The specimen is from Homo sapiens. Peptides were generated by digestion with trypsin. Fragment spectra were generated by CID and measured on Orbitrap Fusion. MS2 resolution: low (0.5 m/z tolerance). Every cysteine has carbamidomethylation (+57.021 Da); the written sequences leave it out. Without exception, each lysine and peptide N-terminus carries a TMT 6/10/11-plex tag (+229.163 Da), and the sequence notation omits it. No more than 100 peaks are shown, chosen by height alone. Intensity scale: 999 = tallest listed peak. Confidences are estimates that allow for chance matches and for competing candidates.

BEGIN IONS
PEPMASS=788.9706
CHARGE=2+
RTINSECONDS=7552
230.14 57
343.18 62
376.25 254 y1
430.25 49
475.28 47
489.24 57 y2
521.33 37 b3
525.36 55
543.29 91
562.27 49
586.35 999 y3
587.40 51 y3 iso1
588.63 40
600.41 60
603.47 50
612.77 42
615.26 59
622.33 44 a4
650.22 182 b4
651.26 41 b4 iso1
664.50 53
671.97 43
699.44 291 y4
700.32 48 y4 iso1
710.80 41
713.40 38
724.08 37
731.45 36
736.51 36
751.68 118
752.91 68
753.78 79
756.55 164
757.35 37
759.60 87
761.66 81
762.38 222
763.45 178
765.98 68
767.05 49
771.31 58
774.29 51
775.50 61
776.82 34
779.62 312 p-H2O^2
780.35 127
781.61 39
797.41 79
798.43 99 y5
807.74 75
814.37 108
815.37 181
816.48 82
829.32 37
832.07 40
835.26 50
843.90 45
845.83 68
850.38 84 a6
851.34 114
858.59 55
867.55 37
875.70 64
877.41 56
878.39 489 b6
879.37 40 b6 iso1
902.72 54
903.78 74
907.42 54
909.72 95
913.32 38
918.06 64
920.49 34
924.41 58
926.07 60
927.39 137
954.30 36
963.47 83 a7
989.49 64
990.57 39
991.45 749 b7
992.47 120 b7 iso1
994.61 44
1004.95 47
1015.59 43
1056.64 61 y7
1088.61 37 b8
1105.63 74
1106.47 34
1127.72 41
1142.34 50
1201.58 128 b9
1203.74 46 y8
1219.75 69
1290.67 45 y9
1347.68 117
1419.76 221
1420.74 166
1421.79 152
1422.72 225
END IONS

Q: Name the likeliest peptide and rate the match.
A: GSFEEVLPLK (0.99)

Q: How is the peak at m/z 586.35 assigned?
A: The identity of the m/z 586.35 peak is y3: the last 3 residues (PLK), charge 1+.

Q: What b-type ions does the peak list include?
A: b3, b4, b6, b7, b8 and b9.

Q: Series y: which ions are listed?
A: y1, y2, y3, y4, y5, y7, y8 and y9.

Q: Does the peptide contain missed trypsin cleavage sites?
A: None.